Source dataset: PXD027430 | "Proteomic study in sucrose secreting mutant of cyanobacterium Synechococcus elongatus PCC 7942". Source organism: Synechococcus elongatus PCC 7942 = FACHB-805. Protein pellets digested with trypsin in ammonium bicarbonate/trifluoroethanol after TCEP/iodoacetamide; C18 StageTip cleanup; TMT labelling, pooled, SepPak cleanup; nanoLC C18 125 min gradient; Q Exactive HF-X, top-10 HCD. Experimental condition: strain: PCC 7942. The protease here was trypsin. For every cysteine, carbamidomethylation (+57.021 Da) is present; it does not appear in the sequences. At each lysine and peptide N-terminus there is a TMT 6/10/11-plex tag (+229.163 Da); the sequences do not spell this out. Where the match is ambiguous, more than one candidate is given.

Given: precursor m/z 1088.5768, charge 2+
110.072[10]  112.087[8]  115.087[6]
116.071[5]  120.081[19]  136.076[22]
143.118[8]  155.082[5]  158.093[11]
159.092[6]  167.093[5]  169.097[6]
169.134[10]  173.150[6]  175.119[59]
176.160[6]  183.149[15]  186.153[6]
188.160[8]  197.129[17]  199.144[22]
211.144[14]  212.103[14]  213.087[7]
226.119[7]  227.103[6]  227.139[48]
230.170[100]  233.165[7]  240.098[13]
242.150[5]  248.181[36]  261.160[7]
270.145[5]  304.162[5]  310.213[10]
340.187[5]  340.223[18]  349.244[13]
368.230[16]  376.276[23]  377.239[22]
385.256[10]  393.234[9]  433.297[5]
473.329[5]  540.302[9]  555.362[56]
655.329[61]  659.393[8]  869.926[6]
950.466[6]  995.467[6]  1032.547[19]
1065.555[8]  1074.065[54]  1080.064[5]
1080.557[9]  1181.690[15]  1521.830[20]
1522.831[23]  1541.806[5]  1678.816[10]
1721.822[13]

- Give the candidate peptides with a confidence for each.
  * FYDPQDGEILVDGIPIR (99%)

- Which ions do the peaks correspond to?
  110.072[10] [?]  112.087[8] [imm(R-NH3)]  115.087[6] [?]
116.071[5] [?]  120.081[19] [imm(F)]  136.076[22] [imm(Y)]
143.118[8] [?]  155.082[5] [?]  158.093[11] [y1-NH3]
159.092[6] [?]  167.093[5] [?]  169.097[6] [?]
169.134[10] [?]  173.150[6] [?]  175.119[59] [y1]
176.160[6] [?]  183.149[15] [?]  186.153[6] [?]
188.160[8] [?]  197.129[17] [?]  199.144[22] [?]
211.144[14] [?]  212.103[14] [?]  213.087[7] [?]
226.119[7] [?]  227.103[6] [?]  227.139[48] [?]
230.170[100] [cleaved tag]  233.165[7] [?]  240.098[13] [?]
242.150[5] [?]  248.181[36] [?]  261.160[7] [?]
270.145[5] [?]  304.162[5] [?]  310.213[10] [?]
340.187[5] [?]  340.223[18] [?]  349.244[13] [a1]
368.230[16] [y3-NH3]  376.276[23] [?]  377.239[22] [b1]
385.256[10] [y3]  393.234[9] [?]  433.297[5] [?]
473.329[5] [?]  540.302[9] [b2]  555.362[56] [y5]
655.329[61] [b3]  659.393[8] [?]  869.926[6] [?]
950.466[6] [?]  995.467[6] [b6]  1032.547[19] [?]
1065.555[8] [?]  1074.065[54] [?]  1080.064[5] [precursor-NH3^2]
1080.557[9] [precursor-NH3^2 13C]  1181.690[15] [y11]  1521.830[20] [y14]
1522.831[23] [y14 13C]  1541.806[5] [?]  1678.816[10] [b13]
1721.822[13] [?]